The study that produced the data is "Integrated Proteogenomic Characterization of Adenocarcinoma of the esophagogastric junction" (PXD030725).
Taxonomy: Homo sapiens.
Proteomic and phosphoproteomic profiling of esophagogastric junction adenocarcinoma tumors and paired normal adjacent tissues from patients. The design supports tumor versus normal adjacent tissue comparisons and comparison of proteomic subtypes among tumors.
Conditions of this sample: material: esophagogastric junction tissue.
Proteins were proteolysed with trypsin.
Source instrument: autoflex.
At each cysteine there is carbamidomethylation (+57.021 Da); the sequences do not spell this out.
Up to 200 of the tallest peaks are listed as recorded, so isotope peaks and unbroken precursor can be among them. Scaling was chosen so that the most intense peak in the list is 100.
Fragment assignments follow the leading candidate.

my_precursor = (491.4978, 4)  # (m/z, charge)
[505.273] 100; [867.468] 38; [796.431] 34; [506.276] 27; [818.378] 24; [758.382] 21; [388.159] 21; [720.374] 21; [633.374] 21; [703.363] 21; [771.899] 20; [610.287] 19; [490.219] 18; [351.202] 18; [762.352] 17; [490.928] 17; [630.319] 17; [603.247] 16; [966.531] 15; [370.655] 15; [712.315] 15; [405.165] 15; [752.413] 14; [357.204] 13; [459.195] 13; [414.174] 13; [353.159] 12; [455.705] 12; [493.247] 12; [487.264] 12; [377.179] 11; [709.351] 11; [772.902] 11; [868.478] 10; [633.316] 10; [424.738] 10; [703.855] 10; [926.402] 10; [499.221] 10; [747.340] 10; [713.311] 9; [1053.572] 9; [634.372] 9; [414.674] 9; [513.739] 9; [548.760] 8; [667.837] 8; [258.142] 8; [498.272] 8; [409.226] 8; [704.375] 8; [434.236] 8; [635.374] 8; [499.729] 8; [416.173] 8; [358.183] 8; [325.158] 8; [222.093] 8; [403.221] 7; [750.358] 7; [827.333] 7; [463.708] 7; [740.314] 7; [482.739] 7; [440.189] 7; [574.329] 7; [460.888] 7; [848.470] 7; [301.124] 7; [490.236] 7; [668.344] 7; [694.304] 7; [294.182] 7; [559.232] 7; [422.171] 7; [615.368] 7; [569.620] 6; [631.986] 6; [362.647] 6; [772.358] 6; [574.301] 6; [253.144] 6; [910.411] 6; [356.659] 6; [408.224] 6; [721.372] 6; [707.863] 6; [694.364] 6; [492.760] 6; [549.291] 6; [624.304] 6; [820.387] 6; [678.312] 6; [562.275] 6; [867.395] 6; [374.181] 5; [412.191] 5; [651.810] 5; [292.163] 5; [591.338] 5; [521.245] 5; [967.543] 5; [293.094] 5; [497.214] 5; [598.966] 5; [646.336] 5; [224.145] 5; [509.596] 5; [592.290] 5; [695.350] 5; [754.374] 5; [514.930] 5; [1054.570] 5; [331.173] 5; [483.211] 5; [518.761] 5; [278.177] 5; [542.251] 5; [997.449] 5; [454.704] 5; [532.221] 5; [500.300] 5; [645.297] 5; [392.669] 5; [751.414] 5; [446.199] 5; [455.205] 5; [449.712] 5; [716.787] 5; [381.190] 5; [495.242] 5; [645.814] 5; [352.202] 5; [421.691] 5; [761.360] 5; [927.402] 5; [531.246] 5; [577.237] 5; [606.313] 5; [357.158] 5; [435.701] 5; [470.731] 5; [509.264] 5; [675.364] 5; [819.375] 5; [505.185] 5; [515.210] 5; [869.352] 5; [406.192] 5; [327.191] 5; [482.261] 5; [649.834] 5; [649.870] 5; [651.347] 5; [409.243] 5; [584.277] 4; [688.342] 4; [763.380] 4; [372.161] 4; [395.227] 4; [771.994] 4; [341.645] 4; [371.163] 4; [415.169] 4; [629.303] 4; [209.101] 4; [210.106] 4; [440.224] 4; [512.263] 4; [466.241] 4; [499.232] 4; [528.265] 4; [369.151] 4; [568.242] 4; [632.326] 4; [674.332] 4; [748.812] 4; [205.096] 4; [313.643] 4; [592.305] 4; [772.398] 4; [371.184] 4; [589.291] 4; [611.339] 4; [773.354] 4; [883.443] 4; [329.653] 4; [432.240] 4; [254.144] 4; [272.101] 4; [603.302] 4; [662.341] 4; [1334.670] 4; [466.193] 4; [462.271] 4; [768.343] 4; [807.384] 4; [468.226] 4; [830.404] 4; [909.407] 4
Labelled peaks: y2 294.182 | y3 351.202 | y4 408.224 | y5 505.273 | y5²⁺ 253.144 | y6 633.374 | y7 796.431 | y8 867.468 | y8²⁺ 434.236 | y9 966.531 | y10 1053.572 | y13 1334.670 | y13²⁺ 667.837 | y14²⁺ 703.363 | y15²⁺ 771.899 | y15³⁺ 514.930 | b3 258.142 | b6 629.303 | b9 910.411 | b9²⁺ 455.705 | b10 997.449 | b10²⁺ 499.221 | b11²⁺ 548.760 | b12²⁺ 584.277 | y14-H2O²⁺ 694.364 | y15-NH3²⁺ 763.380 | int(SGHS) 369.151 | int(SYH) 388.159 | int(SYHA) 459.195 | int(VAYK) 462.271 | y3 M+1 352.202 | y5 M+1 506.276 | y6 M+1 634.372 | y13²⁺ M+1 668.344 | y15²⁺ M+1 772.398 | y8 M+1 868.478 | y9 M+1 967.543 | y10 M+1 1054.570
Peptide matches:
- AVSYHASGHSVAYKPGGFK - 99%
Chemical formula: C90H131N25O25
Calculated monoisotopic mass: 1961.9748 Da
Explained intensity: 31%
Bonds covered: 13 of 18
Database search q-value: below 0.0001
From protein: Claudin-18 (CLDN18, P56856)
Position in protein: 208-226
Organism: Homo sapiens
Observed mass: 1961.962 Da